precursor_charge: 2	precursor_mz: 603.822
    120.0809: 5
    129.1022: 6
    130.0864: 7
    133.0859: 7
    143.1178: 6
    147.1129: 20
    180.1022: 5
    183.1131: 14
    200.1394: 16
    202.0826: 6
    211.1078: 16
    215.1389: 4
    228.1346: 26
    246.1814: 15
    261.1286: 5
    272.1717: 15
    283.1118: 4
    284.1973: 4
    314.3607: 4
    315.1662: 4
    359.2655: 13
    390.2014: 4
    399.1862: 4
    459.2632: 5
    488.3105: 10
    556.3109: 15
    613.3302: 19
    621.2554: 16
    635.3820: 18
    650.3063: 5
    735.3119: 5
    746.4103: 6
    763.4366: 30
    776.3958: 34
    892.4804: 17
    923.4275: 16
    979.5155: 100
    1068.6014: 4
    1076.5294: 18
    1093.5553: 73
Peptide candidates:
1. INSEQFEIVK - 99%
Modified residues: none; Formula: C54H87N13O18; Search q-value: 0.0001; Neutral mass: 1205.629 Da; Stretches of unproven order: none
Peak identities: 120.0809 [imm. F]; 129.1022 [y1-H2O]; 130.0864 [y1-NH3]; 147.1129 [y1]; 200.1394 [a2]; 202.0826 [int(NS)]; 211.1078 [b2-NH3]; 228.1346 [b2]; 246.1814 [y2]; 315.1662 [b3]; 359.2655 [y3]; 390.2014 [int(FEI)]; 488.3105 [y4]; 635.3820 [y5]; 746.4103 [y6-NH3]; 763.4366 [y6]; 892.4804 [y7]; 979.5155 [y8]; 1076.5294 [y9-NH3]; 1093.5553 [y9]

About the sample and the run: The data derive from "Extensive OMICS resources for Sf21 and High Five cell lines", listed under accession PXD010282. Species in the dataset: Spodoptera frugiperda and Trichoplusia ni. Experimental condition: strain: High Five; material: cells; extract: tryptic peptides, high pH reversed-phase prefractionated; method: MaxQuant Andromeda peak list, HCD FTMS. Digest: trypsin. Fragment m/z values are singly charged equivalents where a charge could be assigned, and as recorded otherwise.